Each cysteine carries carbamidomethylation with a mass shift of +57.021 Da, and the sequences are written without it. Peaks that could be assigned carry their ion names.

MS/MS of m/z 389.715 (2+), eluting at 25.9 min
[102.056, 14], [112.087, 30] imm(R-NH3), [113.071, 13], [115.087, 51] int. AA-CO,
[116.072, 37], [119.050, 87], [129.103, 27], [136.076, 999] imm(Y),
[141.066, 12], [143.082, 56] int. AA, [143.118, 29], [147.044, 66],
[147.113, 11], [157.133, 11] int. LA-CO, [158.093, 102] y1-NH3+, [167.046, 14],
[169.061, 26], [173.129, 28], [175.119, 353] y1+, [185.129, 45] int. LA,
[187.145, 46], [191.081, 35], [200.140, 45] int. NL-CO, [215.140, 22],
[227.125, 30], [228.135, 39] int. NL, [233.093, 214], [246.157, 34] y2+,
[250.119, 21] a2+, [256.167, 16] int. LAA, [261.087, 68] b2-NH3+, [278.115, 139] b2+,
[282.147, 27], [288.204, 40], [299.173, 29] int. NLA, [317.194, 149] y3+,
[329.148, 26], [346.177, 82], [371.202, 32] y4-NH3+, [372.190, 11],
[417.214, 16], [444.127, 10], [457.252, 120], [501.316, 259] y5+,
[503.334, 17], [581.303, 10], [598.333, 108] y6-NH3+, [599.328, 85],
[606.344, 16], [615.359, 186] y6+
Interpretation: YNLAAAR
Estimated confidence: confident, 99%
Molecular formula: C34H55N11O10; Calculated mass: 777.4133 Da; Explained intensity: 70%; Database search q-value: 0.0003

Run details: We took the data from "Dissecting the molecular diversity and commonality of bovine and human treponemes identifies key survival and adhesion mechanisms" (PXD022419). The sample: material: cell pellet. The proteins had been digested by trypsin. Spectrometer: Q Exactive.